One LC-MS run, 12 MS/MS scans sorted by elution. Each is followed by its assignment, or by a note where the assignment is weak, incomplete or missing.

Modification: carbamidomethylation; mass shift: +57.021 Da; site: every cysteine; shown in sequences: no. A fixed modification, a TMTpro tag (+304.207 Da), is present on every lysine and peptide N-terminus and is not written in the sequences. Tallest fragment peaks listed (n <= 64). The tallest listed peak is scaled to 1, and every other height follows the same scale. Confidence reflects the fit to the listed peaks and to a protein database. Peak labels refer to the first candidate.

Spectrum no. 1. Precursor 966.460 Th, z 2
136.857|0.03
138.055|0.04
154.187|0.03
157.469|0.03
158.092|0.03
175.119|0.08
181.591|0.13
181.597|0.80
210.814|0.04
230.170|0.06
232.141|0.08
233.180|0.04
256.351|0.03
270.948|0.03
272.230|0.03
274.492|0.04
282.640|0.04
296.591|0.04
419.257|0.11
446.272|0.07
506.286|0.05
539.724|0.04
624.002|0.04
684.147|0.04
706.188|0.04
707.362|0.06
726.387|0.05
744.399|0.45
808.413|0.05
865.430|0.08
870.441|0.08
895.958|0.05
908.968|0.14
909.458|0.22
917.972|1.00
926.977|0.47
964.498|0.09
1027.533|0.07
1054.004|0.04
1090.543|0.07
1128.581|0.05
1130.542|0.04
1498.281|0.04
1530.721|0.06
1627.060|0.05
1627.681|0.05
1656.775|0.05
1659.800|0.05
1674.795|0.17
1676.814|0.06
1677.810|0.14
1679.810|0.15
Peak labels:
  744.399 y7
  419.257 b1
  964.498 b7
  865.430 b6
  870.441 y9-H3PO4
  232.141 y2
  175.119 y1
  446.272 y4
  1090.543 b9-H3PO4
  707.362 b4
  726.387 y7-H2O
  808.413 b5
  506.286 b2
  158.092 y1-NH3
Ranked matches:
* NSSNTGVGS[Phospho]PSNTIGR, secure, 99%
Modifications: phosphorylation on S9; Chemical formula: C68[13C]7H128N23[15N]2O32P

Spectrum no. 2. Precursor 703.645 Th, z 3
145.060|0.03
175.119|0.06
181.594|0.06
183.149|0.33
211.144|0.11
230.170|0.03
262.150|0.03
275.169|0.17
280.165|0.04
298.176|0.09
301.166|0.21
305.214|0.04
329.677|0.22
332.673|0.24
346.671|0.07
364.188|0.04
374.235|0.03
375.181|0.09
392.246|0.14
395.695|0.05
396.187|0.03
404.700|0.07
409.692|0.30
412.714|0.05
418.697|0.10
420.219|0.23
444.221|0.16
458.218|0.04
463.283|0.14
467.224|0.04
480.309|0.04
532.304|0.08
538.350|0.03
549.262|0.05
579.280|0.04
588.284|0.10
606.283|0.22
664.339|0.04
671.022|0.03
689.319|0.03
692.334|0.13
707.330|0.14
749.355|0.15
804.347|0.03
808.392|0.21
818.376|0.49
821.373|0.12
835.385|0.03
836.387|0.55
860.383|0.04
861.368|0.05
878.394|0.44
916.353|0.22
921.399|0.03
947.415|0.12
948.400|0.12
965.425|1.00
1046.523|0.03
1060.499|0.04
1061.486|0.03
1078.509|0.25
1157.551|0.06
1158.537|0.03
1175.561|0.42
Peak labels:
  965.425 y10
  836.387 b6-H3PO4
  878.394 y9
  1175.561 y12
  183.149 int. PL-CO
  1078.509 y11
  420.219 y4
  916.353 b6-H2O
  606.283 y6
  749.355 b5-H3PO4
  707.330 y7
  392.246 b1
  463.283 b2
  692.334 b4-H3PO4
  947.415 y10-H2O
  821.373 y8
  948.400 y10-NH3
  211.144 int. PL
  588.284 y12^2+
  298.176 int. SPL
  532.304 b3-H3PO4
  1157.551 y12-H2O
  175.119 y1
  549.262 y5
  861.368 y9-NH3
  579.280 y12-H2O^2+
  860.383 y9-H2O
  280.165 int. SPL-H2O
  305.214 intact tag
  1060.499 y11-H2O
  804.347 y8-NH3
  145.060 int. GS
  262.150 y2
  1158.537 y12-NH3
  689.319 y7-H2O
  1046.523 b8-H3PO4
  1061.486 y11-NH3
Ranked matches:
* SAS[Phospho]CGSPLSGNTGEGTSR, secure, 98%
Modifications: phosphorylation on S3; Chemical formula: C73[13C]7H135N24[15N]2O36PS

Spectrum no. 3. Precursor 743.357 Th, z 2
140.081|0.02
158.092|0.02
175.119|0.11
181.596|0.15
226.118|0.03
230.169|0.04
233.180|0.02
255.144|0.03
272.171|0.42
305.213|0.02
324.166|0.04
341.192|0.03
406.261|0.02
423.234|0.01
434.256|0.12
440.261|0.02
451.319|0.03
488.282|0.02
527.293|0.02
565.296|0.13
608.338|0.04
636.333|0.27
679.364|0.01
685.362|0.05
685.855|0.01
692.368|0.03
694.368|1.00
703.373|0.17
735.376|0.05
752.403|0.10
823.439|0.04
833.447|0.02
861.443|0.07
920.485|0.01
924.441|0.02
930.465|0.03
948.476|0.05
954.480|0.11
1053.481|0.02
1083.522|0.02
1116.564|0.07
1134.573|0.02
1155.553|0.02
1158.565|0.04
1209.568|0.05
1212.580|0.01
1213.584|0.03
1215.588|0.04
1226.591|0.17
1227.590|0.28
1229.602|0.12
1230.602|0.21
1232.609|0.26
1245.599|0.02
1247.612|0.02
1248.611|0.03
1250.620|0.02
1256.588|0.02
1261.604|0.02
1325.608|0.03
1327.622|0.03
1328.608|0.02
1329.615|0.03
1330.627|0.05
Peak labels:
  694.368 parent-H3PO4^2+
  272.171 y2
  636.333 b3
  565.296 b2
  434.256 b1
  954.480 y9-H3PO4
  175.119 y1
  752.403 y7-H3PO4
  861.443 b5
  1116.564 b8-H3PO4
  948.476 b6
  823.439 y8-H3PO4
  608.338 a3
  255.144 y2-NH3
  226.118 int. PQ
  341.192 y3-H3PO4
  930.465 b6-H2O
  527.293 y5-H3PO4
  158.092 y1-NH3
  305.213 intact tag
  833.447 a5
  406.261 a1
  440.261 y4-H3PO4
  920.485 a6
Ranked matches:
* EMAPQSVS[Phospho]PR, secure, 99%
Modifications: phosphorylation on S8; Chemical formula: C53[13C]7H102N15[15N]2O22PS

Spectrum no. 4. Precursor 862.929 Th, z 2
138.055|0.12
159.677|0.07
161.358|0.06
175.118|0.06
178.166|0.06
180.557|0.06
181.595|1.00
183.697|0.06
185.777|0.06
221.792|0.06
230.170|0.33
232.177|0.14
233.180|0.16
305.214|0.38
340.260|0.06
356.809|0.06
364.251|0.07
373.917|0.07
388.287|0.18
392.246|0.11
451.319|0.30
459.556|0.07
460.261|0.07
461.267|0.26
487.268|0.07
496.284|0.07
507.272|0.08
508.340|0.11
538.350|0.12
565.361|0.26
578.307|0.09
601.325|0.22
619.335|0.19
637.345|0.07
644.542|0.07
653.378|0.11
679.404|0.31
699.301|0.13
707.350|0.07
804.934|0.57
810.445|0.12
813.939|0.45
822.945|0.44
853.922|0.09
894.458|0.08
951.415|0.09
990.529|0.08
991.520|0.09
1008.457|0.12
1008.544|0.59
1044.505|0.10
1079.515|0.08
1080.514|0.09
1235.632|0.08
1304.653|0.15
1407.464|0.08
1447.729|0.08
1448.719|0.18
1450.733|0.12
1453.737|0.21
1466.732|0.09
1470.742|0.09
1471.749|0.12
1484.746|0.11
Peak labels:
  1008.544 y7
  813.939 parent-H3PO4^2+
  305.214 intact tag
  679.404 y4
  451.319 y1
  461.267 b2-H3PO4
  565.361 y3
  619.335 b4-H3PO4
  699.301 b4-H2O
  810.445 y5
  392.246 b1
  508.340 y2
  991.520 y7-NH3
  853.922 parent-H2O^2+
  1235.632 y10-H3PO4
  894.458 y6-NH3
  990.529 y7-H2O
  364.251 a1
Ranked matches:
* SS[Phospho]GTPTMNGGK, probable, 90%
* SSGT[Phospho]PTMNGGK, outside chance, 10%
Too few site-determining ions to place the modification firmly.
Modifications: phosphorylation on S2; Chemical formula: C56[13C]14H120N15[15N]4O26PS

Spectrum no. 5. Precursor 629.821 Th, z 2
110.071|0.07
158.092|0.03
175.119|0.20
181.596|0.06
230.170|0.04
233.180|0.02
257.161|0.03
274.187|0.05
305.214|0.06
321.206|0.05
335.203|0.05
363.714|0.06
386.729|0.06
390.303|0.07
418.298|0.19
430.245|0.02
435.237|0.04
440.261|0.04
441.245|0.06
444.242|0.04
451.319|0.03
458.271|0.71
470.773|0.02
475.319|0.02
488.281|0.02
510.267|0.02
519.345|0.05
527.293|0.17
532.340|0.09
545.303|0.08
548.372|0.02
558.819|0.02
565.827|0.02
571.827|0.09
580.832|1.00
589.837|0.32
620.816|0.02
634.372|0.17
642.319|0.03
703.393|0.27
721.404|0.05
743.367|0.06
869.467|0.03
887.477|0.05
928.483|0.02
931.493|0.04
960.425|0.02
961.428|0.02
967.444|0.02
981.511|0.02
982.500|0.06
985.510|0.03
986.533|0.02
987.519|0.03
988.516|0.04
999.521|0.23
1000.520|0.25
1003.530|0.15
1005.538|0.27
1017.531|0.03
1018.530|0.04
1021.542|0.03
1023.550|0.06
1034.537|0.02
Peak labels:
  580.832 parent-H3PO4^2+
  458.271 y4
  703.393 b4-H3PO4
  175.119 y1
  418.298 b1
  527.293 y5-H3PO4
  634.372 b3
  390.303 a1
  305.214 intact tag
  441.245 y4-NH3
  743.367 y7-H3PO4
  519.345 b2
  274.187 y2
  887.477 b6-H3PO4
  440.261 y4-H2O
  642.319 y6-H3PO4
  158.092 y1-NH3
  257.161 y2-NH3
  620.816 parent-H2O^2+
  967.444 b6-H2O
Ranked matches:
* ITDS[Phospho]PSVR, secure, 98%
Modifications: phosphorylation on S4; Chemical formula: C44[13C]7H89N12[15N]2O20P

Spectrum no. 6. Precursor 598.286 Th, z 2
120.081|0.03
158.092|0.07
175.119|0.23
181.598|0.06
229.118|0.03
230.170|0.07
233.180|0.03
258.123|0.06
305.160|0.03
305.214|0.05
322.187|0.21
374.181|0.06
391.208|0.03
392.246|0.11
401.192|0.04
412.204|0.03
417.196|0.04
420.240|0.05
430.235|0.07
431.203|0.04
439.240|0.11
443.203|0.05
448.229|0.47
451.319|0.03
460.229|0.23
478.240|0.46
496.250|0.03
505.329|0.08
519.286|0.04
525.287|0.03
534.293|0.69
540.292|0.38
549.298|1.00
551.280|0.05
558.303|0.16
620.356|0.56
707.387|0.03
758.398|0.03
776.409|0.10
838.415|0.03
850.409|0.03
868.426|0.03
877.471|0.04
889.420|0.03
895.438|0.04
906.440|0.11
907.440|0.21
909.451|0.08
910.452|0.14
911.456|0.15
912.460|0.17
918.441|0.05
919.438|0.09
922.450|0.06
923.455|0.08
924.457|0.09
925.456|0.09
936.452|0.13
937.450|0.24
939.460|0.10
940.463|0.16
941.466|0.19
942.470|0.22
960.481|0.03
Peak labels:
  549.298 parent-H3PO4^2+
  620.356 b3
  478.240 y4-H3PO4
  175.119 y1
  322.187 y2
  392.246 b1
  776.409 b5-H3PO4
  505.329 b2
  158.092 y1-NH3
  305.214 intact tag
  391.208 y3-H3PO4
  120.081 immonium F
  305.160 y2-NH3
  707.387 b4
Ranked matches:
* SIDSS[Phospho]FR, secure, 98%
Modifications: phosphorylation on S5; Chemical formula: C42[13C]7H80N11[15N]2O19P

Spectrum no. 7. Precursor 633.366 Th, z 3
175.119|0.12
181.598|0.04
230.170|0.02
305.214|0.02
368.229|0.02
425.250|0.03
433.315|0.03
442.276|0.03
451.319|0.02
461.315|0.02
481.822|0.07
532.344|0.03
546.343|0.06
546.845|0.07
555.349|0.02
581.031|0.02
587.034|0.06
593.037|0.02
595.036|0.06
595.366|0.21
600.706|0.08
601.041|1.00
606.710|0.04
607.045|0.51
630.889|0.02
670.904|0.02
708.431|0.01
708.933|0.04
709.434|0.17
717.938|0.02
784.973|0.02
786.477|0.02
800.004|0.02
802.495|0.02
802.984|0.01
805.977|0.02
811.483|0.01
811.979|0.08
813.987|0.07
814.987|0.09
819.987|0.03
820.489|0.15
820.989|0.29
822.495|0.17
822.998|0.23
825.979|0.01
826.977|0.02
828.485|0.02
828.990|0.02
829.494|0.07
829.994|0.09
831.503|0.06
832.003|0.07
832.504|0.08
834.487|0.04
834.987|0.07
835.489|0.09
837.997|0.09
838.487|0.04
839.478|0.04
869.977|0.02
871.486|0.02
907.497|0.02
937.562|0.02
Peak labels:
  709.434 y7
  175.119 y1
  600.706 parent-H3PO4^3+
  546.845 b4-H3PO4^2+ isotope
  481.822 b3-H3PO4^2+
  546.343 b4-H3PO4^2+
  442.276 y4
  425.250 y4-NH3
  461.315 b1
  305.214 intact tag
  907.497 y9-H3PO4
  368.229 y3-NH3
  708.431 b8-H3PO4^2+
Ranked matches:
* RKS[Phospho]EPAVGPLR, secure, 99%
Modifications: phosphorylation on S3; Chemical formula: C68[13C]14H143N20[15N]4O24P

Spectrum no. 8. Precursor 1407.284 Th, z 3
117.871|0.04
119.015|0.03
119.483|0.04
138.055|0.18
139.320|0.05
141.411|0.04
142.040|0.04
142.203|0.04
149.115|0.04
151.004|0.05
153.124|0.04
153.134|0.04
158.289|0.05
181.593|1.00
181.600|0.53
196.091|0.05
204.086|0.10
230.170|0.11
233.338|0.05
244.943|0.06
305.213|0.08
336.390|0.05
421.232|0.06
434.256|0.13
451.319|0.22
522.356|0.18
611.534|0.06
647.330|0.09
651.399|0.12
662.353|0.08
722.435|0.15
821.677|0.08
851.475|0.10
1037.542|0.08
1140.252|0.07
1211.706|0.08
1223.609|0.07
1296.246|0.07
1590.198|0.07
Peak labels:
  451.319 y1
  522.356 y2
  722.435 y4
  434.256 b1
  651.399 y3
  851.475 y5
  647.330 b4-H3PO4
  305.213 intact tag
  1037.542 y7
  662.353 b7-H3PO4^2+
  1223.609 y9
Ranked matches:
* EGSS[Phospho]EKDEGEQEEEEGETEAEGEGEEAEAK, uncertain, 50%
* EGS[Phospho]SEKDEGEQEEEEGETEAEGEGEEAEAK, uncertain, 40%
Too few site-determining ions to place the modification firmly.

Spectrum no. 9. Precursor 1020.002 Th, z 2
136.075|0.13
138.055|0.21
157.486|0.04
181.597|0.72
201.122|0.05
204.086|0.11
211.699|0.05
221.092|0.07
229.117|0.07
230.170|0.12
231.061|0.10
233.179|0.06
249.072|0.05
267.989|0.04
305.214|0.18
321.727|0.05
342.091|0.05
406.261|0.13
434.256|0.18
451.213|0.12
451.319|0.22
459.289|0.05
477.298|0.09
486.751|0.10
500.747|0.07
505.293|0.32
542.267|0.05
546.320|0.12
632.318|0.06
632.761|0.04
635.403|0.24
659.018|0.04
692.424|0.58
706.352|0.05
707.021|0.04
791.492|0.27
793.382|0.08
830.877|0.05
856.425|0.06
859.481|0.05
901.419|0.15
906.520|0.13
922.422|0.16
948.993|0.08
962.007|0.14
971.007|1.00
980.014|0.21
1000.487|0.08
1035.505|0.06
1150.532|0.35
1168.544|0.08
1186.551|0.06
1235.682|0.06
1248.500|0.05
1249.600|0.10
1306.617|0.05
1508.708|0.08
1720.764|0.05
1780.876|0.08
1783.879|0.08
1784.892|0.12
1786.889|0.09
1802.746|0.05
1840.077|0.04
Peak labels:
  971.007 parent-H3PO4^2+
  692.424 y4
  1150.532 b8-H3PO4
  791.492 y5
  635.403 y3
  451.319 y1
  305.214 intact tag
  922.422 b6-H3PO4
  906.520 y6
  406.261 b1
  546.320 b3-H3PO4
  1249.600 b9-H3PO4
  477.298 b2
  793.382 b5-H3PO4
  229.117 int. LD
  1235.682 y9
  1035.505 b7-H3PO4
  1248.500 b8
  1306.617 b10-H3PO4
  706.352 b4-H3PO4
  459.289 b2-H2O
  201.122 int. LD-CO
Ranked matches:
* TAS[Phospho]CSELDVGPSK, secure, 98%
Modifications: phosphorylation on S3; Chemical formula: C70[13C]14H142N17[15N]4O32PS

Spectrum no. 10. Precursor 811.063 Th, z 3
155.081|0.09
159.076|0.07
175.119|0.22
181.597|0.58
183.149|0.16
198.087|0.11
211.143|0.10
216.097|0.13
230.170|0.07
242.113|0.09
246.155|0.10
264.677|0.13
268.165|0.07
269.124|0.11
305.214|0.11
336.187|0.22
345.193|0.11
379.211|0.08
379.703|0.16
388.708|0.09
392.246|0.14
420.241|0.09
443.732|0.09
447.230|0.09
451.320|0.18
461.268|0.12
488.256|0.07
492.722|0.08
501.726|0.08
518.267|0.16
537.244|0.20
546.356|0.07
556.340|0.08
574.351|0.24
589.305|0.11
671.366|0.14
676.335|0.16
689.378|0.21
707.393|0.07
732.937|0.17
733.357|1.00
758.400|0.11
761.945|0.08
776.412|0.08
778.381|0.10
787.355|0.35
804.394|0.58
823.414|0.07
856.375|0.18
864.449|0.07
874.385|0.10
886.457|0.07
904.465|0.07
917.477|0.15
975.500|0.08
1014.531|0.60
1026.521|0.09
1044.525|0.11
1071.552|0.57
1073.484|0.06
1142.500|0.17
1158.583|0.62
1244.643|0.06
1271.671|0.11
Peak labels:
  733.357 y9
  1158.583 y14
  1014.531 y12
  804.394 y10
  1071.552 y13
  787.355 b4
  574.351 b3-H3PO4
  175.119 y1
  689.378 b4-H3PO4
  856.375 b5-H2O
  1142.500 b8-H2O
  183.149 int. PL-CO
  518.267 y6
  676.335 y8
  917.477 y11
  392.246 b1
  216.097 int. SQ
  461.268 b2-H3PO4
  1271.671 y15
  305.214 intact tag
  198.087 int. SQ-H2O
  589.305 y7
  211.143 int. PL
  874.385 b5
  246.155 y2
  447.230 y5
  242.113 int. SGP
  155.081 int. GP
  776.412 b5-H3PO4
  975.500 b7-H3PO4
  904.465 b6-H3PO4
  268.165 int. GPL
  159.076 int. AS
  1073.484 b7
Ranked matches:
* SS[Phospho]IDSQASLSGPLAGSAAGSGAR, probable, 95%
Modifications: phosphorylation on S2; Chemical formula: C90[13C]7H165N28[15N]2O40P

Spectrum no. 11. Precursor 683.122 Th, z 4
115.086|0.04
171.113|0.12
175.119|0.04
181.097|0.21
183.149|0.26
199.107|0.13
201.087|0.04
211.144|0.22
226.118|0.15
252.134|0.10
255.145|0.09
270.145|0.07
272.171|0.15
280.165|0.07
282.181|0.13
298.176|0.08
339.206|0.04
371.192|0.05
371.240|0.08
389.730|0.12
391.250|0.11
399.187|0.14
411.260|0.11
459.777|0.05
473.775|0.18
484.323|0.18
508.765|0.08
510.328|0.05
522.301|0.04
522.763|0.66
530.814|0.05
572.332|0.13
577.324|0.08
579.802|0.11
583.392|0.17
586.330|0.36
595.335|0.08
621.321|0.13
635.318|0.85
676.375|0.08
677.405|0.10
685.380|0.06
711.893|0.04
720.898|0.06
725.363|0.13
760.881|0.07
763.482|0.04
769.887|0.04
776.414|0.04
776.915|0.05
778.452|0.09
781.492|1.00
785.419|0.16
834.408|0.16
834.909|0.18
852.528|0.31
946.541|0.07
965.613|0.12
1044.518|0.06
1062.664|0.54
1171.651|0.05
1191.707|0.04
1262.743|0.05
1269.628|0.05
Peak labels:
  781.492 y7
  635.318 b8^2+
  522.763 b6^2+
  1062.664 y10
  586.330 b8-H3PO4^2+
  852.528 y8
  183.149 int. PL-CO
  211.144 int. PL
  181.097 int. TP-H2O
  834.909 b12^2+ isotope
  473.775 b6-H3PO4^2+
  484.323 y4
  583.392 y5
  785.419 b12-H3PO4^2+
  834.408 b12^2+
  226.118 int. PQ
  272.171 y2
  399.187 int. PTAE
  725.363 b10-H2O^2+
  199.107 int. TP
  282.181 int. PLA
  965.613 y9
  389.730 b4-H3PO4^2+
  171.113 int. TP-CO
  391.250 y7^2+
  411.260 int. PTVL
  252.134 int. TPA-H2O
  677.405 b3-H3PO4
  778.452 b4-H3PO4
  255.145 y2-NH3
  298.176 int. PTV
  371.240 y3
  270.145 int. TPA
  946.541 b6-H3PO4
  760.881 b11-H2O^2+
  280.165 int. PTV-H2O
  1044.518 b6
  720.898 b11-H3PO4^2+
  685.380 b10-H3PO4^2+
  1171.651 b8-H3PO4
  1269.628 b8
  510.328 int. PTVLV
  1262.743 y12
  763.482 y7-H2O
  175.119 y1
  339.206 b3-H3PO4^2+
  1191.707 y11
  201.087 int. AE
  522.301 b7-H3PO4^2+
  769.887 b11^2+
Ranked matches:
* RFS[Phospho]TPAPQPTAEPLAPTVLVPR, probable, 85%
* RFST[Phospho]PAPQPTAEPLAPTVLVPR, outside chance, 15%
Too few site-determining ions to place the modification firmly.
Modifications: phosphorylation on S3; Chemical formula: C115[13C]7H199N30[15N]2O36P

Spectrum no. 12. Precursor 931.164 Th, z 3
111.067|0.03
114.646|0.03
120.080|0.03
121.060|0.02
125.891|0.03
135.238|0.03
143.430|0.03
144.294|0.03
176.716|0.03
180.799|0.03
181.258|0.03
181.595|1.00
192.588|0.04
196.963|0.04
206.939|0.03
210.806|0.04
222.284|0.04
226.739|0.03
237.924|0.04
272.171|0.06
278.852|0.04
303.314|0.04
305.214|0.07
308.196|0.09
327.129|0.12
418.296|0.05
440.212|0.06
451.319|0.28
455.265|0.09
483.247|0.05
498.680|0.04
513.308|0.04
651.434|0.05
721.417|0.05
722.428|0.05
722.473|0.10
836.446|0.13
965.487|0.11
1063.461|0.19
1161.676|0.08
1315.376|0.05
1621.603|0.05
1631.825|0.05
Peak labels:
  451.319 y1
  1063.461 b6
  836.446 b5-H3PO4
  327.129 int. PDN
  965.487 b6-H3PO4
  722.473 y4
  455.265 int. PPLF
  308.196 int. PPL
  1161.676 y8
  305.214 intact tag
  440.212 int. IPDN
  651.434 y3
  721.417 b4-H3PO4
  120.080 immonium F
Ranked matches:
* SFS[Phospho]LDEPPLFIPDNIATVK, uncertain, 55%
* S[Phospho]FSLDEPPLFIPDNIATVK, outside chance, 35%
Too few site-determining ions to place the modification firmly.

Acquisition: Biological source: Mus musculus. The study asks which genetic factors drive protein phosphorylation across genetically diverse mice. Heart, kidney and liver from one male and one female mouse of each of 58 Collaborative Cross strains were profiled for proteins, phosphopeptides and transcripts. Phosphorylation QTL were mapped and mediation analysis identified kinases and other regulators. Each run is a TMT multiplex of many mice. For digestion, trypsin was used. Method used for fragmentation: HCD.